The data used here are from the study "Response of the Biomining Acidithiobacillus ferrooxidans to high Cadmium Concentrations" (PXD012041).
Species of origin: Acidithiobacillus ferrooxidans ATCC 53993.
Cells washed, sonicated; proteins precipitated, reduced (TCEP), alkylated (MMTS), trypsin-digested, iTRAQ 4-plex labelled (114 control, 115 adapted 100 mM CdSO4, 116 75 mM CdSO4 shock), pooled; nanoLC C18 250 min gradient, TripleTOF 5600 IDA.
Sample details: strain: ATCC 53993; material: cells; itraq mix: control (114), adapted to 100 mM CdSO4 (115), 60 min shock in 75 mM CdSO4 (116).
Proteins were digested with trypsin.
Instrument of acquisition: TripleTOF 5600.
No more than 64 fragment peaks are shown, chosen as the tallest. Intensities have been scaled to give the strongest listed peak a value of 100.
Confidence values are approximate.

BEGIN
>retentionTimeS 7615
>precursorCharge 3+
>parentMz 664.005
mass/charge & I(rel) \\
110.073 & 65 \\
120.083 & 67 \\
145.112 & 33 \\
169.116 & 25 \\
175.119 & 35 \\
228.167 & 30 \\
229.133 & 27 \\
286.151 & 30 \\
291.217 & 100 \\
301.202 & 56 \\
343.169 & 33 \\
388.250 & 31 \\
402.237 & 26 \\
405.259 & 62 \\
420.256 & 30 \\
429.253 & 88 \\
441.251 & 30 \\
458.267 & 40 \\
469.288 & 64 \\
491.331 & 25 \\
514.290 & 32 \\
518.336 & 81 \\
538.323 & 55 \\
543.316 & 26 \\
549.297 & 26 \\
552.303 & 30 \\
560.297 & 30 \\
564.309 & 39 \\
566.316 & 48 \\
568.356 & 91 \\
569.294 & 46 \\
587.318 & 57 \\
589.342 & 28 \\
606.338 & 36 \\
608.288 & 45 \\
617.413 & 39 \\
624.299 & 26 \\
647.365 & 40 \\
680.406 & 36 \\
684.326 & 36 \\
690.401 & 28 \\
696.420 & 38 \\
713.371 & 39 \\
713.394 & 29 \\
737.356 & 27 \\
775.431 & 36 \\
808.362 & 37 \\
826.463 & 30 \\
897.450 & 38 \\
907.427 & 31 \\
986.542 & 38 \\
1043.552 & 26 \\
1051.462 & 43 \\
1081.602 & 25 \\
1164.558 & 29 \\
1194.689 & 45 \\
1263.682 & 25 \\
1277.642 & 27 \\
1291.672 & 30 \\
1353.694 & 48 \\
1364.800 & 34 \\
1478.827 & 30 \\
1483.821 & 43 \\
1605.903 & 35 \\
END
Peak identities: [(175.119, "y1 +R"), (907.427, "y8"), (1051.462, "y10 +GS"), (1164.558, "y11 +I"), (1277.642, "y12 +L"), (429.253, "b3 +(itraq4)-GLN"), (566.316, "b4 +H"), (713.394, "b5 +F"), (826.463, "b6 +L"), (286.151, "y2-NH3"), (549.297, "b4-NH3"), (538.323, "a4"), (110.073, "imm(H)"), (120.083, "imm(F)")]
Proposed peptide: (itraq4)-GLNHFLIGSVAEGVC(mmts)QR
Confidence: 0.90
Also possible: none found
Formula: C83[13C]3H140N25[15N]O24S2
Matched intensity: 24%
Protein: Universal stress protein (DN052_03885, A0A2W1KID1)
Location: 116-132
Organism: Acidithiobacillus ferrooxidans
Precursor neutral mass: 1988.993 Da
Residues the ladder does not order: G1-N3, G8-S9, V10-Q16